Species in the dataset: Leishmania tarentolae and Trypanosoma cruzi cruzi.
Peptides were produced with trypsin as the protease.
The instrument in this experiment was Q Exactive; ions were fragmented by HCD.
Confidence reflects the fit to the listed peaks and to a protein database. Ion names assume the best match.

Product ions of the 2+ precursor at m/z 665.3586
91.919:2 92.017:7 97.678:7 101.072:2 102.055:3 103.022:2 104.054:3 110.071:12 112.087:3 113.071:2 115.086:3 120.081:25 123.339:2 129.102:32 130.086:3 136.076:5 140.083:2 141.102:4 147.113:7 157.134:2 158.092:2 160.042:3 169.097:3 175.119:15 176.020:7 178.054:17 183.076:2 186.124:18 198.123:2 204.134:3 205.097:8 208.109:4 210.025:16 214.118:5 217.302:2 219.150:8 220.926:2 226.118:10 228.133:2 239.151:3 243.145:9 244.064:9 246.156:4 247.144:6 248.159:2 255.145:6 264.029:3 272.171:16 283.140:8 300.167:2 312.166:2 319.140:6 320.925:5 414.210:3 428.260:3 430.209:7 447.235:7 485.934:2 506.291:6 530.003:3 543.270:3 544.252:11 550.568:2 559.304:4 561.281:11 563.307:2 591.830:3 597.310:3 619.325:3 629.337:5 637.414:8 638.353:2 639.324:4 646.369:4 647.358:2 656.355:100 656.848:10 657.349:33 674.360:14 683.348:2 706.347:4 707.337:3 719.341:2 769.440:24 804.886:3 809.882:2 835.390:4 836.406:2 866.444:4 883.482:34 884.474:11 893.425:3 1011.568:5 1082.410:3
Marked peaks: {"y(1) +R": 175.119, "y(2) +P": 272.171, "y(4) +GV": 428.260, "y(5) +M": 559.304, "y(6) +P": 656.355, "y(7) +I": 769.440, "y(8) +N": 883.482, "y(9) +K": 1011.568, "y(9)^2+": 506.291, "y(10)^2+ +N": 563.307, "y(11)^2+ +G": 591.830, "b(2) +FG": 205.097, "b(3) +N": 319.140, "b(4) +K": 447.235, "b(5) +N": 561.281, "b(6) +I": 674.360, "y(1)-17": 158.092, "y(2)-17": 255.145, "y(6)-17": 639.324, "y(8)-17": 866.444, "b(4)-17": 430.209, "b(5)-18": 543.270, "b(5)-17": 544.252, "a(6)": 646.369, "prec-17^2+": 656.848, "internal NI": 228.133, "internal NK": 243.145, "internal GNK": 300.167, "internal GNKN": 414.210, "immonium M": 104.054, "immonium R-17": 112.087, "immonium F": 120.081}
Putative IDs:
1) FGNKNIPMGVPR (99%)
PTMs: none | Chemical formula: C59H96N18O15S | Calculated monoisotopic mass: 1328.7023 Da | Precursor mass error: +0.2 ppm | Share of listed intensity explained: 51% | Bond coverage: 10 of 11 | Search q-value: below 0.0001 | Protein: Metallo-beta-lactamase family protein-like protein (LtaPh_2308000, A0A640KI35) | Protein's organism: Leishmania tarentolae | Observed mass: 1328.703 Da | Order not fixed by the main ion series: G9-V10